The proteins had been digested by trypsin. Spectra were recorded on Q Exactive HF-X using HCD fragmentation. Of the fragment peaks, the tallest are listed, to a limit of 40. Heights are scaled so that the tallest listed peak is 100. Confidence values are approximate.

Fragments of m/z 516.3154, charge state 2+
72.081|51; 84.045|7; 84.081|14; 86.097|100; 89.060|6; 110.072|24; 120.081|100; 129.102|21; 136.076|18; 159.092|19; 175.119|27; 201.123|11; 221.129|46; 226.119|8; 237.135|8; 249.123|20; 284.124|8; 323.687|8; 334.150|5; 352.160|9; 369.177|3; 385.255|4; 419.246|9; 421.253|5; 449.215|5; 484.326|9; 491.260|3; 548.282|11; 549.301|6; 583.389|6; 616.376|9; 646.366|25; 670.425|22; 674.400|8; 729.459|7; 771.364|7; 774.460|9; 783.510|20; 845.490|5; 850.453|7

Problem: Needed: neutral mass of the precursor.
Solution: The value is 1030.616 Da, the product of (m/z − 1.00728) and 2.

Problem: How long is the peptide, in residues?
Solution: It contains 9 residues.

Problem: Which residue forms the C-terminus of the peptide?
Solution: Arginine [R].

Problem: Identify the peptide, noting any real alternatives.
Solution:
1) TFLSVVLPR: high, 99%

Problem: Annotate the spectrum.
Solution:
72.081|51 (imm(V)); 84.045|7 (unassigned); 84.081|14 (unassigned); 86.097|100 (imm(L/I)); 89.060|6 (unassigned); 110.072|24 (unassigned); 120.081|100 (imm(F)); 129.102|21 (unassigned); 136.076|18 (unassigned); 159.092|19 (unassigned); 175.119|27 (y1); 201.123|11 (internal-LS); 221.129|46 (a2); 226.119|8 (unassigned); 237.135|8 (unassigned); 249.123|20 (b2); 284.124|8 (unassigned); 323.687|8 (unassigned); 334.150|5 (unassigned); 352.160|9 (unassigned); 369.177|3 (unassigned); 385.255|4 (y3); 419.246|9 (unassigned); 421.253|5 (unassigned); 449.215|5 (unassigned); 484.326|9 (y4); 491.260|3 (unassigned); 548.282|11 (unassigned); 549.301|6 (unassigned); 583.389|6 (y5); 616.376|9 (unassigned); 646.366|25 (unassigned); 670.425|22 (y6); 674.400|8 (unassigned); 729.459|7 (unassigned); 771.364|7 (unassigned); 774.460|9 (unassigned); 783.510|20 (y7); 845.490|5 (unassigned); 850.453|7 (unassigned)

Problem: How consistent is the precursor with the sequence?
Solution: The expected m/z is 516.3160, making the error -1.2 ppm.

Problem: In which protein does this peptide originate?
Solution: Isoform 2 of Bromodomain-containing protein 1 (Brd1, G5E8P1-2), residues 913 to 921.